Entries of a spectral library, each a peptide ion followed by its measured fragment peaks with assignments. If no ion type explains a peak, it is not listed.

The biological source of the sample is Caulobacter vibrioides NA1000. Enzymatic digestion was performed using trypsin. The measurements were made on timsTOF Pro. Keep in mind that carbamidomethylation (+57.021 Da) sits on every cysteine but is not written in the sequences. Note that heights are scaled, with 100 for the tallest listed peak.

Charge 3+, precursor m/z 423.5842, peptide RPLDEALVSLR
[271.174, 5] "y2-17"
[350.225, 3] "b3-17"
[358.205, 12] "y3-17"
[367.244, 4] "b3"
[375.236, 45] "y3"
[464.267, 6] "b4-18"
[474.301, 100] "y4"
[482.271, 49] "b4"
[587.387, 52] "y5"
[593.301, 4] "b5-18"
[611.315, 92] "b5"
[654.358, 36] "a6"
[664.337, 4] "b6-18"
[682.352, 73] "b6"
[767.439, 11] "a7"
[787.471, 3] "y7"
[795.430, 30] "b7"
Reliability: 99%

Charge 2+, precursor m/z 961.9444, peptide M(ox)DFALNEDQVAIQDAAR
[410.144, 26] "b3"
[432.224, 24] "y4"
[447.222, 12] "DFAL internal"
[481.178, 31] "b4"
[560.275, 36] "y5"
[576.245, 19] "b5-18"
[594.265, 35] "b5"
[673.360, 60] "y6"
[744.401, 100] "y7"
[821.920, 11] "y15-18^2"
[837.342, 41] "b7"
[843.465, 33] "y8"
[952.955, 15] "prec-18^2"
Reliability: 99%